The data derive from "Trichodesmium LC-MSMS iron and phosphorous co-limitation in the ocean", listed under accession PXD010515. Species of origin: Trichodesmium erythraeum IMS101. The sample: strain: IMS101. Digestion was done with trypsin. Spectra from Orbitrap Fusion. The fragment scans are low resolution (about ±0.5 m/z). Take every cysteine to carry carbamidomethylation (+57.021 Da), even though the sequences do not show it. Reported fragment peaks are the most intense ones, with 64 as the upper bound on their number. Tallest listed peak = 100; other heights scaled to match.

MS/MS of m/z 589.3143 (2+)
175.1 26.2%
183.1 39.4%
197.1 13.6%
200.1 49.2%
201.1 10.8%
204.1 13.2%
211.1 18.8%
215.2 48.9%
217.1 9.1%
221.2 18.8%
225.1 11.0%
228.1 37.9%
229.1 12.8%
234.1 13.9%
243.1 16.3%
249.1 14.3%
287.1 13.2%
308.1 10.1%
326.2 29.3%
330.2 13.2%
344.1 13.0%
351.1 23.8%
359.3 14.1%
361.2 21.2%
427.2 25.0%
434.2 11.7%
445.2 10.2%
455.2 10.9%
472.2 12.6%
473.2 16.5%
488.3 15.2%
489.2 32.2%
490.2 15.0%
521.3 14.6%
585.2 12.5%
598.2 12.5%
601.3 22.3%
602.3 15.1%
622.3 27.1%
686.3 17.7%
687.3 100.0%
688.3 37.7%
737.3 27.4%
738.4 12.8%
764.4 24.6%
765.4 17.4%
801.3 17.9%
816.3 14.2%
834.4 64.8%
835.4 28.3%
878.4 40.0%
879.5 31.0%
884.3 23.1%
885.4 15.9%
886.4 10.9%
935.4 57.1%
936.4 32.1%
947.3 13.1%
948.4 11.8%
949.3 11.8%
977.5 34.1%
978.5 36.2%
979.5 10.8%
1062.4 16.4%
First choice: ELTFVVQGER (high, 99%)
Modifications: none; Elemental formula: C52H84N14O17; Monoisotopic mass: 1176.6139 Da; Bond coverage: 6 of 9; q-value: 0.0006; Organism: Trichodesmium erythraeum; Neutral mass: 1176.614 Da; Residues whose order the peaks leave open: E1-L2, G8-E9
Fragment matches: y1 175.1 | a2 215.2 | b2-H2O 225.1 | b2 243.1 | y2-NH3 287.1 | b3-H2O 326.2 | b3 344.1 | y3 361.2 | y4-NH3 472.2 | b4-H2O 473.2 | y4 489.2 | y6 687.3 | y6 isotope 688.3 | y7 834.4 | y7 isotope 835.4 | y8 935.4 | y8 isotope 936.4